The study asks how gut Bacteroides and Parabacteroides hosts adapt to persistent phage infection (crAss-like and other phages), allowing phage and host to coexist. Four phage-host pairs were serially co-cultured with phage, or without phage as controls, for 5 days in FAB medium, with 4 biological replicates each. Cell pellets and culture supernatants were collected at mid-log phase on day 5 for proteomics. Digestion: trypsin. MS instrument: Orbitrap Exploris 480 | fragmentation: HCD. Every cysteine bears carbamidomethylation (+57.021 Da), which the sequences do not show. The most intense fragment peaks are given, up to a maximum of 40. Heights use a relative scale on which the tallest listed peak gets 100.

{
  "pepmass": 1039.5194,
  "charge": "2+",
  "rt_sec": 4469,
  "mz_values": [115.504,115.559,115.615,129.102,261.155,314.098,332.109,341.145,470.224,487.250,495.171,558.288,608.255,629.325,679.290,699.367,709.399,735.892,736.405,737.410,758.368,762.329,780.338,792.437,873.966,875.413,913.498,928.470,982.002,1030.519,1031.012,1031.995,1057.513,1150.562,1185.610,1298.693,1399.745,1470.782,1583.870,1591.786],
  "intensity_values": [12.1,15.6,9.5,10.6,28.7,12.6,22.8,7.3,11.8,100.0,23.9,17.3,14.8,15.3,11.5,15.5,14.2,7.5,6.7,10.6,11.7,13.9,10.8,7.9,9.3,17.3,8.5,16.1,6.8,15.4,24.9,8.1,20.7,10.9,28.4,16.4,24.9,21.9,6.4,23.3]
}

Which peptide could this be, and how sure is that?
DSEYLATLKEGIEAAPENK [0.99]

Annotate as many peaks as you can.
487.250 [y4+] | 261.155 [y2+] | 1185.610 [y11+] | 1031.012 [p-NH3++] | 1399.745 [y13+] | 495.171 [b4+] | 1591.786 [b15+] | 332.109 [b3+] | 1470.782 [y14+] | 1057.513 [y10+] | 875.413 [b8-H2O+] | 558.288 [y5+] | 1298.693 [y12+] | 928.470 [y9+] | 1030.519 [p-H2O++] | 629.325 [y6+] | 608.255 [b5+] | 762.329 [b7-H2O+] | 314.098 [b3-H2O+] | 470.224 [y4-NH3+] | 758.368 [y7+] | 679.290 [b6+] | 1150.562 [b10+] | 780.338 [b7+] | 129.102 [y1-H2O+] | 873.966 [y16++] | 792.437 [y15++] | 735.892 [y14++] | 341.145 [internal PEN] | 982.002 [y18++] | 1583.870 [y15+]

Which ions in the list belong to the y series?
y2, y4, y5, y6, y7, y9, y10, y11, y12, y13, y14, y15, y16 and y18.

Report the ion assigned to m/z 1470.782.
The peak at m/z 1470.782 belongs to y14+, i.e. the last 14 residues (ATLKEGIEAAPENK), charge 1+.